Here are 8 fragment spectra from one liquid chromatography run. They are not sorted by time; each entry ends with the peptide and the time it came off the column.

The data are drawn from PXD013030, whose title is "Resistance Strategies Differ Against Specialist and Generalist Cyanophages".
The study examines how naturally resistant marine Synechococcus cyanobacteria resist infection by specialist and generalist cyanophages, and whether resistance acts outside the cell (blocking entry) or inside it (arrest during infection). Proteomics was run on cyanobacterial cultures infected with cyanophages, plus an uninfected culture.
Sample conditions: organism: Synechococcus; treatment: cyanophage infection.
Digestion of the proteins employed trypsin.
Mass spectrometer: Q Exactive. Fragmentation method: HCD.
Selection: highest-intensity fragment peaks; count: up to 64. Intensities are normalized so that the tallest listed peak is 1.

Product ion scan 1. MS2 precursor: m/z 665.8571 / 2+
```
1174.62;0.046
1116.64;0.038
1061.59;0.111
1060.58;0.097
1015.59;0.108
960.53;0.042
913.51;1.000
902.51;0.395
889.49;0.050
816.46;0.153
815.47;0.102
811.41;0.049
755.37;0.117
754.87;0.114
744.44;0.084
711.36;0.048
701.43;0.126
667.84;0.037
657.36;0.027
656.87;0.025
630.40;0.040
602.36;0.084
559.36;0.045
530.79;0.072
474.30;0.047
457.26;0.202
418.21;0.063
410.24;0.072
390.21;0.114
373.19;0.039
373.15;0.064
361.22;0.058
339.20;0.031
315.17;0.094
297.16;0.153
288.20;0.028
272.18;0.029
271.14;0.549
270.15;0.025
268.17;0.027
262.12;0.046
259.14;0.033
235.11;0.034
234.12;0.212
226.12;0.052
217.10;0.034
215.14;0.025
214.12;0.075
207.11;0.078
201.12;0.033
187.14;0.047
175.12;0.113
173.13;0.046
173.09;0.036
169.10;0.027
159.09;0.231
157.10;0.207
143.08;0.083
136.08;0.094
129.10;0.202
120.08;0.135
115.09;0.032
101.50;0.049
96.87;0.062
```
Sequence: GVNFPDVQLSVR
Assignment confidence: very likely
Labelled peaks: 120.08 -> F immonium; 129.10 -> a_2+; 157.10 -> b_2+; 173.13 -> internal LS-CO; 175.12 -> y_1+; 201.12 -> internal LS; 234.12 -> internal NF-CO; 262.12 -> internal NF; 271.14 -> b_3+; 361.22 -> y_3+; 390.21 -> a_4+; 418.21 -> b_4+; 457.26 -> y_8++; 474.30 -> y_4+; 530.79 -> y_9++; 602.36 -> y_5+; 701.43 -> y_6+; 816.46 -> y_7+; 913.51 -> y_8+; 1060.58 -> y_9+; 1061.59 -> y_9+ 13C; 1174.62 -> y_10+
Probable co-eluting peptide: AAATISANASAIIR [z=2] - 143.08 -> b_2+; 214.12 -> b_3+; 288.20 -> y_2+; 315.17 -> b_4+; 559.36 -> y_5+; 630.40 -> y_6+; 744.44 -> y_7+; 815.47 -> y_8+; 902.51 -> y_9+; 1015.59 -> y_10+; 1116.64 -> y_11+
RT: 163.7 min

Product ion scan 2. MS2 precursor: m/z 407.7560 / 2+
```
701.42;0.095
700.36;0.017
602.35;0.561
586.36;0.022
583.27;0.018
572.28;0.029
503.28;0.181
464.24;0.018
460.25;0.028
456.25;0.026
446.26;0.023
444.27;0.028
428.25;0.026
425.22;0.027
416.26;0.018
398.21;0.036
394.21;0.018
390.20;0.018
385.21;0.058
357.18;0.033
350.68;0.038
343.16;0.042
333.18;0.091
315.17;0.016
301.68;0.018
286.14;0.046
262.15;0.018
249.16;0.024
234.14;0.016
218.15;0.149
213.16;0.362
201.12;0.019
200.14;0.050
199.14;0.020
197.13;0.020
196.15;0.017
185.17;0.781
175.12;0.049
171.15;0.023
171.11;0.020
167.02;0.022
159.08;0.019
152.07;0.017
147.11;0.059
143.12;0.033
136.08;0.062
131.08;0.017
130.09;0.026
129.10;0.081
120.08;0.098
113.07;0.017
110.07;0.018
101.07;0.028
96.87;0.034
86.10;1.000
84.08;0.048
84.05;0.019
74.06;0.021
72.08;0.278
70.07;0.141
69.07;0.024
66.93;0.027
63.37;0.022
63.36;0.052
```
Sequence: IVVGIDAK
Assignment confidence: near certain
Labelled peaks: 72.08 -> V immonium; 84.08 -> K-NH3 immonium; 86.10 -> L/I immonium; 129.10 -> y_1-H2O+; 130.09 -> y_1-NH3+; 143.12 -> internal GI-CO; 147.11 -> y_1+; 171.11 -> internal GI; 171.15 -> internal VV-CO; 185.17 -> a_2+; 199.14 -> internal VV; 200.14 -> y_2-H2O+; 201.12 -> y_2-NH3+; 213.16 -> b_2+; 218.15 -> y_2+; 286.14 -> internal GID; 301.68 -> y_6++; 315.17 -> y_3-H2O+; 333.18 -> y_3+; 357.18 -> internal GIDA; 385.21 -> internal VGID; 428.25 -> y_4-H2O+; 446.26 -> y_4+; 503.28 -> y_5+; 602.35 -> y_6+; 701.42 -> y_7+
RT: 92.8 min

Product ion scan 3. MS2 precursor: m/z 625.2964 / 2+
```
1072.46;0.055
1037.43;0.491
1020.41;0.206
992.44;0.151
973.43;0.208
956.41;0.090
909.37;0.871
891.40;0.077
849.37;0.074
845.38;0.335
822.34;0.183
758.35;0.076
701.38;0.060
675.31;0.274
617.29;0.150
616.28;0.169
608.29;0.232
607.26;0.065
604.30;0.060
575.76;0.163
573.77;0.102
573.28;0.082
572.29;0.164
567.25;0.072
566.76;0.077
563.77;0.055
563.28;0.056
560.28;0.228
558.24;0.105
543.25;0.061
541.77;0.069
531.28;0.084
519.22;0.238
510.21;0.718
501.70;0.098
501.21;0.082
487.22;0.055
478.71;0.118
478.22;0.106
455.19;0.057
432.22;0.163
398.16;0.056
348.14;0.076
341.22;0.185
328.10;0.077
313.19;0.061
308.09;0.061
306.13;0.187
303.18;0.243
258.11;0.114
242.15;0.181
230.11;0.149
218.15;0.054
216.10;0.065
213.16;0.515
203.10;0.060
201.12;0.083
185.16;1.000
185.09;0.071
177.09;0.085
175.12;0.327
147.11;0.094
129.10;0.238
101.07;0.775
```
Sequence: VLQSM[+15.9949]DQEQR
Assignment confidence: near certain
Labelled peaks: 101.07 -> Q immonium; 175.12 -> y_1+; 185.16 -> a_2+; 213.16 -> b_2+; 216.10 -> internal QS; 230.11 -> internal QE-CO; 242.15 -> internal LQ; 258.11 -> internal QE; 303.18 -> y_2+; 341.22 -> b_3+; 432.22 -> y_3+; 455.19 -> y_7++; 510.21 -> y_8-H2O++; 519.22 -> y_8++; 543.25 -> y_4-NH3+; 560.28 -> y_4+; 566.76 -> y_9-H2O++; 575.76 -> y_9++; 675.31 -> y_5+; 758.35 -> y_6-CH4SO+; 822.34 -> y_6+; 845.38 -> y_7-CH4SO+; 909.37 -> y_7+; 1020.41 -> y_8-NH3+; 1037.43 -> y_8+
RT: 47.7 min

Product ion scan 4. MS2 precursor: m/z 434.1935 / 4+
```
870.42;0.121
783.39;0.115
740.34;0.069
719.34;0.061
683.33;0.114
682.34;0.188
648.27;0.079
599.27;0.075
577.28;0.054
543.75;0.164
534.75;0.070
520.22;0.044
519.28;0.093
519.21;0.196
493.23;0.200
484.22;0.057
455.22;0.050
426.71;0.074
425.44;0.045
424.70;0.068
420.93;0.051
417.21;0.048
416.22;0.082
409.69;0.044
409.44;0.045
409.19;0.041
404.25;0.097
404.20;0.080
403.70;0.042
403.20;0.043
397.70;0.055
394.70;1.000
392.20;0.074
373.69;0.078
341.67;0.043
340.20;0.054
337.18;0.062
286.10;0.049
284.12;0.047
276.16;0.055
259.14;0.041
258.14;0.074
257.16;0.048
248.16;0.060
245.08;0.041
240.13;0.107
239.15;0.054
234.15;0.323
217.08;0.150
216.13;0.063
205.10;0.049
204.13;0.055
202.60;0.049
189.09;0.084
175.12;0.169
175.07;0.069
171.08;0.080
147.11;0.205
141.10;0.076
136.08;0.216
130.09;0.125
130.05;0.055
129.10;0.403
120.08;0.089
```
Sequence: KQM[+15.9949]DETDSTYDKEK
Assignment confidence: near certain
Labelled peaks: 129.10 -> y_1-H2O+; 130.09 -> y_1-NH3+; 136.08 -> Y immonium; 147.11 -> y_1+; 202.60 -> b_3++; 239.15 -> b_2-H2O+; 240.13 -> b_2-NH3+; 257.16 -> b_2+; 258.14 -> y_2-H2O+; 276.16 -> y_2+; 340.20 -> b_3-CH4SO+; 341.67 -> y_5++; 392.20 -> y_6++; 404.20 -> b_3+; 404.25 -> y_3+; 426.71 -> y_7-H2O++; 455.22 -> b_4-CH4SO+; 484.22 -> y_8-H2O++; 493.23 -> y_8++; 519.28 -> y_4+; 534.75 -> y_9-H2O++; 543.75 -> y_9++; 599.27 -> y_10-H2O++; 648.27 -> b_5+; 682.34 -> y_5+; 783.39 -> y_6+; 870.42 -> y_7+
RT: 45.2 min

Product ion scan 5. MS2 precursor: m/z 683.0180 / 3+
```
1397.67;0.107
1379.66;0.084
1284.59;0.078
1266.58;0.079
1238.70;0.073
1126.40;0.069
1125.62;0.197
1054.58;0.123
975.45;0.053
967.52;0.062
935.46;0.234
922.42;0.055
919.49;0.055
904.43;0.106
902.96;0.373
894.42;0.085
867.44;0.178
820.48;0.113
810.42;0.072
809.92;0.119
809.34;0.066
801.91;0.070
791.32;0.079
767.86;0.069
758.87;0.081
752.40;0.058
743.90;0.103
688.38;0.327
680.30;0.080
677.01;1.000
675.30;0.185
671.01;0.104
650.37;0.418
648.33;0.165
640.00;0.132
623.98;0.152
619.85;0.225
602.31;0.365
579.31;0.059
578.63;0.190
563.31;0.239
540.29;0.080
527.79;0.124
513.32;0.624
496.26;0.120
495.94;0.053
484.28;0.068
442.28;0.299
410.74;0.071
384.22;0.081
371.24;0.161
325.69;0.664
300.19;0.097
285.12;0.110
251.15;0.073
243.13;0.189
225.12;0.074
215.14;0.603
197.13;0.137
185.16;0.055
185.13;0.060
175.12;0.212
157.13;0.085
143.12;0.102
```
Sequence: ELADDQHLASFGIHAAPVR
Assignment confidence: near certain
Labelled peaks: 157.13 -> internal LA-CO; 175.12 -> y_1+; 185.13 -> internal LA; 197.13 -> internal PV; 215.14 -> a_2+; 225.12 -> b_2-H2O+; 243.13 -> b_2+; 251.15 -> internal HL; 325.69 -> y_6++; 371.24 -> y_3+; 410.74 -> y_8++; 442.28 -> y_4+; 484.28 -> y_9++; 513.32 -> y_5+; 527.79 -> y_10++; 563.31 -> y_11++; 578.63 -> y_16+++; 602.31 -> y_17+++; 619.85 -> y_12++; 640.00 -> y_18+++; 650.37 -> y_6+; 677.01 -> precursor-H2O+++; 688.38 -> y_13++; 743.90 -> y_14-NH3++; 758.87 -> b_14-H2O++; 767.86 -> b_14++; 809.34 -> b_7+; 809.92 -> y_15++; 820.48 -> y_8+; 867.44 -> y_16++; 902.96 -> y_17++; 922.42 -> b_8+; 975.45 -> b_9-H2O+; 1054.58 -> y_10+; 1125.62 -> y_11+; 1238.70 -> y_12+; 1266.58 -> b_12-H2O+; 1284.59 -> b_12+; 1379.66 -> b_13-H2O+; 1397.67 -> b_13+
RT: 135.4 min

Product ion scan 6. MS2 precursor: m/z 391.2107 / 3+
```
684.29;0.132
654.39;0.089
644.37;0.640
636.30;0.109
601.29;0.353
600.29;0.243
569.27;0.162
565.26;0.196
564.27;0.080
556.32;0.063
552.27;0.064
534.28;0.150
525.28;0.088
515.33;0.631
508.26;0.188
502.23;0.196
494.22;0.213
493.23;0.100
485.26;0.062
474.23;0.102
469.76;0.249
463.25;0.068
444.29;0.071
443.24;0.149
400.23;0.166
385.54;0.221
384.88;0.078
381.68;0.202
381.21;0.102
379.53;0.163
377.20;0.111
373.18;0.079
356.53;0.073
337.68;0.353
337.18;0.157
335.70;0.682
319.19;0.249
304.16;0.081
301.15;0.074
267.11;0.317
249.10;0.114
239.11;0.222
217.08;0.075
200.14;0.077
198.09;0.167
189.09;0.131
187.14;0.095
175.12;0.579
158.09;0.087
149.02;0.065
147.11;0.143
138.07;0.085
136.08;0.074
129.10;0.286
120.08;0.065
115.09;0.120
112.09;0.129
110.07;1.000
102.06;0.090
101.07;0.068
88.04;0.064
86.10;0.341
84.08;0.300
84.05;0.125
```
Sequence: SEREPLRER
Assignment confidence: near certain
Labelled peaks: 84.05 -> E-H2O immonium; 86.10 -> L/I immonium; 102.06 -> E immonium; 112.09 -> R-NH3 immonium; 158.09 -> y_1-NH3+; 175.12 -> y_1+; 189.09 -> a_2+; 217.08 -> b_2+; 304.16 -> y_2+; 319.19 -> y_7+++; 335.70 -> y_5++; 373.18 -> b_3+; 385.54 -> precursor-NH3+++; 400.23 -> y_6++; 443.24 -> y_3-NH3+; 469.76 -> y_7-NH3++; 474.23 -> a_4+; 502.23 -> b_4+; 534.28 -> y_8-NH3++; 556.32 -> y_4-NH3+
RT: 45.4 min

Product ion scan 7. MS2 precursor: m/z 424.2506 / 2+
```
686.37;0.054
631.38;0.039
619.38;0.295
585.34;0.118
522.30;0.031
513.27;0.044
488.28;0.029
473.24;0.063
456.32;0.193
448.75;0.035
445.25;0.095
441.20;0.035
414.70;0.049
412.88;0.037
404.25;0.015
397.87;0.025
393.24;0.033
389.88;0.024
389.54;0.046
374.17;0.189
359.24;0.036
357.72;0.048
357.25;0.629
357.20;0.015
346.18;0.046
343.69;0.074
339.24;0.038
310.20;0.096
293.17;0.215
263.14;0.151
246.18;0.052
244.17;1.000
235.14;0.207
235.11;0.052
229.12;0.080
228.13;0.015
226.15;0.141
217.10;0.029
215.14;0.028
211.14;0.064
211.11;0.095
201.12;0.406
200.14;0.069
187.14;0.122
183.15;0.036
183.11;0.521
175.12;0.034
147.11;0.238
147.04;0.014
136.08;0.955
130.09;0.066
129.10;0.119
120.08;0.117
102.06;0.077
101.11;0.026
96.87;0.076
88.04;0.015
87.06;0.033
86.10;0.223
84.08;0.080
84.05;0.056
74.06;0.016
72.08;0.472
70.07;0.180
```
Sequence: EVYVLPK
Assignment confidence: near certain
Labelled peaks: 70.07 -> P immonium; 72.08 -> V immonium; 84.05 -> E-H2O immonium; 84.08 -> K-NH3 immonium; 86.10 -> L/I immonium; 101.11 -> K immonium; 102.06 -> a_1+; 129.10 -> y_1-H2O+; 130.09 -> y_1-NH3+; 136.08 -> Y immonium; 147.11 -> y_1+; 183.15 -> internal LP-CO; 201.12 -> a_2+; 211.11 -> b_2-H2O+; 211.14 -> internal LP; 226.15 -> y_2-H2O+; 229.12 -> b_2+; 235.14 -> internal VY-CO; 244.17 -> y_2+; 263.14 -> internal VY; 310.20 -> y_5++; 339.24 -> y_3-H2O+; 357.25 -> y_3+; 374.17 -> b_3-H2O+; 456.32 -> y_4+; 473.24 -> b_4-H2O+; 619.38 -> y_5+
RT: 102.4 min

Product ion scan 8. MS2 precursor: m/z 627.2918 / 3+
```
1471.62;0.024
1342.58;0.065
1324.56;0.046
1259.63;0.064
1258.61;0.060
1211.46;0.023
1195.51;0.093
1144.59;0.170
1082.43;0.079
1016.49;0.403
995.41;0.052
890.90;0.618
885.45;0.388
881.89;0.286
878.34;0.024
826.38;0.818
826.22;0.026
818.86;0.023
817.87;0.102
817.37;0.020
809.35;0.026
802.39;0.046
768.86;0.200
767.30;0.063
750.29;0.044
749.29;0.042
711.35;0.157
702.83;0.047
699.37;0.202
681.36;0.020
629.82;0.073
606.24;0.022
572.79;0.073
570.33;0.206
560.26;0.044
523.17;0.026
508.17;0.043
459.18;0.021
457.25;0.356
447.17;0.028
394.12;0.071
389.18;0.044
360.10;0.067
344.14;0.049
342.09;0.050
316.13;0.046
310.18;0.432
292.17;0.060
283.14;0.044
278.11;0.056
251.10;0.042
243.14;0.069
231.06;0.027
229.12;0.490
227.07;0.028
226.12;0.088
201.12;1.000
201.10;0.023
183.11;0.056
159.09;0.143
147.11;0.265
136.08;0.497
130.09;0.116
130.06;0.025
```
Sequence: VEDDYNKMWEIFYK
Assignment confidence: near certain
Labelled peaks: 130.09 -> y_1-NH3+; 136.08 -> Y immonium; 147.11 -> y_1+; 159.09 -> W immonium; 201.12 -> a_2+; 229.12 -> b_2+; 231.06 -> internal DD; 243.14 -> internal NK; 278.11 -> internal YN; 292.17 -> y_2-H2O+; 310.18 -> y_2+; 316.13 -> internal WE; 342.09 -> internal EDD-H2O; 344.14 -> b_3+; 360.10 -> internal EDD; 394.12 -> internal DDY; 447.17 -> internal MWE; 457.25 -> y_3+; 508.17 -> internal DDYN; 523.17 -> internal EDDY; 570.33 -> y_4+; 572.79 -> y_8++; 629.82 -> y_9++; 681.36 -> y_5-H2O+; 699.37 -> y_5+; 702.83 -> y_10-NH3++; 711.35 -> y_10++; 768.86 -> y_11++; 817.37 -> y_12-H2O++; 817.87 -> y_12-NH3++; 826.38 -> y_12++; 881.89 -> y_13-H2O++; 885.45 -> y_6+; 890.90 -> y_13++; 995.41 -> b_8+; 1016.49 -> y_7+; 1144.59 -> y_8+
RT: 195.6 min